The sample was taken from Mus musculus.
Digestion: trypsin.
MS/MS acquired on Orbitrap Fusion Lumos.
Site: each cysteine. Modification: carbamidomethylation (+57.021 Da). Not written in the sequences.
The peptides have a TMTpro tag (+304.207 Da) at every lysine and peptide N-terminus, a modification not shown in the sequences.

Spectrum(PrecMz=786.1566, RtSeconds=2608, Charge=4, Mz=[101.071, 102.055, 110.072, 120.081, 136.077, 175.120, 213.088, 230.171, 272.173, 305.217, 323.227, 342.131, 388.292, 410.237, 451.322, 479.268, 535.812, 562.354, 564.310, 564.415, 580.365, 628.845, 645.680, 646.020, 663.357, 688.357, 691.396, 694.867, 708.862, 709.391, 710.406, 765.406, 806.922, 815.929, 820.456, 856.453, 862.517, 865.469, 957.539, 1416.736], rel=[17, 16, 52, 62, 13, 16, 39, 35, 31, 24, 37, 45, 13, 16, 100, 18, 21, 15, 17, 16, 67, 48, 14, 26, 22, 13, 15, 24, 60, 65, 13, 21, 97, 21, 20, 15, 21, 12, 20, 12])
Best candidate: HSTVLDIGECLTVPDEFSQEEK
How sure: 90%
PTMs: only the fixed ones | Formula: C124[13C]14H219N29[15N]4O47S | Error: +4.5 ppm | Cleavages seen: 9 of 21 | Protein match: Mitochondrial adenyl nucleotide antiporter SLC25A23 (Slc25a23, Q6GQS1) | Residues: 158-179 | Species: Mus musculus
Annotation:
mz,ion
101.07,immonium Q
102.06,immonium E
110.07,immonium H
120.08,immonium F
213.09,internal PD
305.22,intact tag
342.13,internal PDE
410.24,y(4)-H2O²⁺
451.32,y(1)
479.27,b(6)²⁺
535.81,b(7)²⁺
562.35,y(2)-H2O
580.37,y(2)
628.85,b(9)²⁺
691.40,y(3)-H2O
708.86,b(10)²⁺
765.41,b(11)²⁺
806.92,b(12)-H2O²⁺
815.93,b(12)²⁺
856.45,b(13)-H2O²⁺
865.47,b(13)²⁺
957.54,b(6)